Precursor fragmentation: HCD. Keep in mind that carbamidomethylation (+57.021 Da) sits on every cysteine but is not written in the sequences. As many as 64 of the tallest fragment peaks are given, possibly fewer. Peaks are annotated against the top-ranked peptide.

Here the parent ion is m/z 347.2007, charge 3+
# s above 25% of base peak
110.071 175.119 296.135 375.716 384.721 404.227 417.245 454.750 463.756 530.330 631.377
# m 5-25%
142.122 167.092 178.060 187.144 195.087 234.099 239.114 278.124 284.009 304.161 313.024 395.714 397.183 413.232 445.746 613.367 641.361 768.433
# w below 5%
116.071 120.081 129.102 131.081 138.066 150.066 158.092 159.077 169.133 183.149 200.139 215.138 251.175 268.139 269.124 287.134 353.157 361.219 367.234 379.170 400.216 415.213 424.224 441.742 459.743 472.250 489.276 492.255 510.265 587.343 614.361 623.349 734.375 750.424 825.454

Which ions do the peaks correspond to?
  631.377 y5
  375.716 y6-H2O++
  384.721 y6++
  110.071 immonium H
  463.756 y8++
  530.330 y4
  454.750 y8-H2O++
  175.119 y1
  417.245 y3
  296.135 internal-TGH
  404.227 y7-H2O++
  195.087 internal-GH
  413.232 y7++
  278.124 internal-TGH-H2O
  304.161 y2
  187.144 a2
  613.367 y5-H2O
  239.114 internal-HT
  167.092 internal-GH-CO
  397.183 internal-TGHT
  768.433 y6
  750.424 y6-H2O
  825.454 y7
  215.138 b2
  510.265 b5
  623.349 b6
  287.134 y2-NH3
  492.255 b5-H2O
  159.077 internal-TG
  131.081 internal-TG-CO
  158.092 y1-NH3
  400.216 y3-NH3

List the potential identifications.
ITGHTLLER, probability 99%

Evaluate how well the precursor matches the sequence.
The mass error is -1.8 ppm, as the calculated m/z is 347.2013.

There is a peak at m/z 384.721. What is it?
m/z 384.721 represents y6++, namely the last 6 residues (HTLLER), charge 2+.